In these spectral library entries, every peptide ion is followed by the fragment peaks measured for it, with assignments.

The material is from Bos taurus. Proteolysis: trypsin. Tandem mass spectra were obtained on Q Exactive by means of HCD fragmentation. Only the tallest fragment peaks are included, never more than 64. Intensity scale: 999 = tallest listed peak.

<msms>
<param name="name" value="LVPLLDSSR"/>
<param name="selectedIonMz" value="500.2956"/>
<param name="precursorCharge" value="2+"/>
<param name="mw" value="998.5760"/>
<productMz>147.113 171.112 175.119 180.064 183.113 183.150 185.165 197.090 197.128 199.181 200.140 201.124 203.121 204.136 211.145 213.159 215.139 215.998 218.149 223.155 227.175 243.095 246.128 251.102 251.150 270.147 279.099 303.995 315.204 317.217 331.233 353.141 354.127 354.171 369.214 378.200 394.219 402.275 409.247 443.213 464.211 465.159 515.356 577.297 623.376 632.385 641.303 644.394 683.300 690.378 722.442 725.412 747.388 749.364 755.423 756.458 770.363 773.442 774.307 774.461 780.413 787.431 869.426 886.518</productMz>
<rel_int>259 61 94 102 67 222 331 93 76 999 57 287 77 72 115 162 132 555 85 107 241 239 142 442 140 64 72 148 84 104 86 74 157 74 84 65 314 72 98 114 76 111 86 278 140 58 94 150 59 162 202 72 57 113 67 60 161 659 58 485 62 247 89 77</rel_int>
<annotation>"" "" "y_1+" "" "" "" "a_2+" "" "" "" "" "" "" "" "" "b_2+" "" "" "" "" "" "" "" "" "" "" "" "" "" "" "" "" "" "" "" "" "y_7++" "" "" "" "y_4+" "" "" "y_5+" "" "" "" "" "" "y_6+" "" "" "" "" "" "" "" "" "" "" "" "y_7+" "" ""</annotation>
</msms>
Conf.: almost certain

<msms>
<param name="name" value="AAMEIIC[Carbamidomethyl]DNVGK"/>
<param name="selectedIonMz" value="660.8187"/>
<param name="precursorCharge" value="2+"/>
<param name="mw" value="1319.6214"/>
<productMz>141.102 143.081 147.113 159.092 173.129 175.119 185.093 187.070 187.087 197.128 201.123 202.082 204.134 213.087 215.139 216.431 216.458 226.118 229.101 235.144 258.144 261.090 272.175 274.120 300.171 303.993 310.176 331.123 332.126 374.172 375.169 403.163 410.229 425.202 426.269 449.236 460.200 516.247 532.274 548.296 554.248 588.263 623.322 643.336 644.324 651.318 651.818 652.330 666.338 689.297 692.304 790.358 805.387 819.448 861.401 876.477 918.469 989.567 1005.424 1007.495 1021.430 1047.520 1078.509 1107.487</productMz>
<rel_int>626 110 371 194 127 140 127 153 180 169 152 118 157 128 160 218 320 101 139 154 155 363 627 174 501 160 325 106 146 104 99 236 133 115 102 122 134 130 102 113 211 132 133 100 130 99 138 98 107 106 513 264 695 714 469 211 463 155 141 195 999 251 96 121</rel_int>
<annotation>"" "b_2+" "y_1+" "" "" "" "" "" "" "" "" "" "y_2+" "" "" "" "" "" "" "" "" "" "" "b_3+" "" "" "" "" "internal-AME" "internal-MEI" "a_4+" "b_4+" "" "" "" "" "" "b_5+" "y_5+" "" "" "" "" "" "" "" "p-H2O++" "" "" "" "y_6+" "" "y_7+" "" "" "" "y_8+" "" "" "" "" "y_9+" "" ""</annotation>
</msms>
Conf.: almost certain

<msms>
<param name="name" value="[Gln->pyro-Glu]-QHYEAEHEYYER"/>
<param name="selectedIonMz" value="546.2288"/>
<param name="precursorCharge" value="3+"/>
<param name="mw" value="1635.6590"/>
<productMz>147.113 155.081 169.133 173.092 175.119 183.076 197.128 198.087 201.087 201.123 215.679 215.706 216.098 221.103 244.165 246.181 249.099 284.125 294.183 300.156 301.159 303.968 304.009 335.135 336.132 338.183 353.142 356.176 364.123 372.232 382.136 399.218 399.707 400.225 407.267 407.898 424.705 429.282 448.697 489.243 529.230 537.270 537.737 540.218 548.740 558.322 562.820 602.337 602.841 611.346 613.259 630.283 674.315 687.366 694.790 711.347 741.284 759.333 797.410 798.401 815.425 928.510 978.507 1124.625</productMz>
<rel_int>125 114 54 132 115 97 62 52 81 53 146 191 131 137 126 154 210 62 120 131 134 47 46 156 80 131 59 64 136 90 134 59 50 77 47 51 91 71 74 72 50 67 252 55 75 71 145 74 104 999 71 90 61 155 107 494 59 174 48 115 108 96 80 69</rel_int>
<annotation>"" "" "" "" "y_1+" "" "" "" "" "" "" "" "" "a_2+" "" "" "b_2+" "" "" "" "" "" "" "" "" "" "" "" "" "" "" "" "" "" "" "" "" "" "y_6++" "" "" "" "" "p-H2O+++" "y_8++" "" "" "" "" "" "y_9++" "y_4+" "" "" "y_10++" "" "b_6+" "y_5+" "" "" "" "" "" ""</annotation>
</msms>
Conf.: almost certain